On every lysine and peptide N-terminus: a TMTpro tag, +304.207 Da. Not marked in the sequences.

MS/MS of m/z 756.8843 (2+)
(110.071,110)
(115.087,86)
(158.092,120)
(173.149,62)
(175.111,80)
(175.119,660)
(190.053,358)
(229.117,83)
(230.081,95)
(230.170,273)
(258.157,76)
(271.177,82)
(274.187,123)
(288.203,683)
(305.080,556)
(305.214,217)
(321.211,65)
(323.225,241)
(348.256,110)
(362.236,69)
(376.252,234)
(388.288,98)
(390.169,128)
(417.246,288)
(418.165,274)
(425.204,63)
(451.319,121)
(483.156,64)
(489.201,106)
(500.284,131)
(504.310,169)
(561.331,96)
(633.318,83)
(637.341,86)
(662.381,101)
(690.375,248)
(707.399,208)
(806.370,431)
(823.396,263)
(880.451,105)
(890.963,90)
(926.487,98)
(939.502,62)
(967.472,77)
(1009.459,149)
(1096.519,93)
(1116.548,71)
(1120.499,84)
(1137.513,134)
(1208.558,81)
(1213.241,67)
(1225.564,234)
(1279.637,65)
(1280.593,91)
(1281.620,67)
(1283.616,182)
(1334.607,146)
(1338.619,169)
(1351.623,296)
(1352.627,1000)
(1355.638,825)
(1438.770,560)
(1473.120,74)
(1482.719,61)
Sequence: AQGEW(+3.99)SEELR 0.90
Mods: oxidation to kynurenine on W5
Calculated monoisotopic mass: 1511.7541 Da
Observed mass: 1511.754 Da
Residues whose order the peaks leave open: none
Annotation:
158.092 → y1-NH3
175.119 → y1
271.177 → y2-NH3
288.203 → y2
305.214 → cleaved tag
348.256 → a1
376.252 → b1
417.246 → y3
504.310 → b2
561.331 → b3
633.318 → y5
662.381 → a4
690.375 → b4
806.370 → y6-NH3
823.396 → y6
880.451 → b5
967.472 → b6
1009.459 → y8
1096.519 → b7
1120.499 → y9-NH3
1137.513 → y9
1225.564 → b8

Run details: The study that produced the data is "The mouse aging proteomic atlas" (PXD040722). The sample is from Mus musculus. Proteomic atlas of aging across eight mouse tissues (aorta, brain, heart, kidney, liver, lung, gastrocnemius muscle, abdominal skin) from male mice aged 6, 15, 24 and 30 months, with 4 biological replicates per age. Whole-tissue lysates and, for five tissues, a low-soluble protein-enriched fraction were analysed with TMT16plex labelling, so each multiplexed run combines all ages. Sample conditions: strain: C57BL/6J; genotype: wild type; mixed in run: ages 6, 15, 24 and 30 months. For digestion, trypsin was used. Acquisition instrument: Orbitrap Fusion Lumos.